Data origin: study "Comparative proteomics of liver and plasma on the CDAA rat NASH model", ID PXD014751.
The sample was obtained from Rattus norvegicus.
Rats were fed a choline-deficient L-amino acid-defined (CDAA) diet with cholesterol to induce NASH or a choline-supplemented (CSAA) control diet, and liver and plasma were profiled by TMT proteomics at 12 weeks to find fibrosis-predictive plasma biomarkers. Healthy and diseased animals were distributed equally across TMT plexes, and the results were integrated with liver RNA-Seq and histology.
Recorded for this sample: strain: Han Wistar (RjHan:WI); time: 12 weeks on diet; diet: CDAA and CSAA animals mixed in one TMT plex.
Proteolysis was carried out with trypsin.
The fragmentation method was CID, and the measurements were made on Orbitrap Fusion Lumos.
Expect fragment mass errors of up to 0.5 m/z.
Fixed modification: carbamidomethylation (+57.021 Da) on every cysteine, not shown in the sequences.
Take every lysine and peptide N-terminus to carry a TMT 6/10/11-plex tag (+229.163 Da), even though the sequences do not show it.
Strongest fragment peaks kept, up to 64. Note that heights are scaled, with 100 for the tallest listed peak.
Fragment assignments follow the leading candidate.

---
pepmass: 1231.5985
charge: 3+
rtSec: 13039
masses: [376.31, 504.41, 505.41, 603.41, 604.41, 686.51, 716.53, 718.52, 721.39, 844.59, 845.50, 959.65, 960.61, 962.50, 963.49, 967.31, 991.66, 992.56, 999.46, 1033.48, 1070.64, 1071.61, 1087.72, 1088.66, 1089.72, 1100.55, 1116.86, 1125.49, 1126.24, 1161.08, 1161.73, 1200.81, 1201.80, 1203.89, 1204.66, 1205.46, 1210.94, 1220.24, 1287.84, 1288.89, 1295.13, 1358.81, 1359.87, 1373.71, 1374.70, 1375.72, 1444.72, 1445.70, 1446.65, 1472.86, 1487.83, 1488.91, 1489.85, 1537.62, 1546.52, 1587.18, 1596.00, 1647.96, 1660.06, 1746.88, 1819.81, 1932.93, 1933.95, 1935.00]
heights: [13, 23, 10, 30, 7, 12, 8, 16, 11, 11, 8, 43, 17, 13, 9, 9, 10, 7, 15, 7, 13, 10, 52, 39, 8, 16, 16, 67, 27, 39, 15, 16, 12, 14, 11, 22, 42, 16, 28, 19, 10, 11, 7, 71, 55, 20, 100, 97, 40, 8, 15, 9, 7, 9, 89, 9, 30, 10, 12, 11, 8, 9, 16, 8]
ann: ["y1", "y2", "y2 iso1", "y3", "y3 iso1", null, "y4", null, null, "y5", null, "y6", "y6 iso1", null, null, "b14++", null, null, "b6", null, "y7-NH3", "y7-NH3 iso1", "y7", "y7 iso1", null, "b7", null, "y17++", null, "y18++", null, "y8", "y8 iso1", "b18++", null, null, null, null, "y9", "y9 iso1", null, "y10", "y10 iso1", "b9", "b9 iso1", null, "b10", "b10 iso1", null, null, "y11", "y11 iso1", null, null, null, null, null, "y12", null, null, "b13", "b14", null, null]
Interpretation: YM(+15.99)NCGQTCIAPDYILCEASLQDQIVQK (confidence 99%)
Calculated mass: 3691.7760 Da
Precursor error: -0.6 ppm
Intensity explained: 64%
Bonds covered: 18 of 26
Protein: Aldehyde dehydrogenase family 3 member A2 (Aldh3a2, A0A8I6AF13)
Location: 311-337
Species: Rattus norvegicus
Observed mass: 3691.774 Da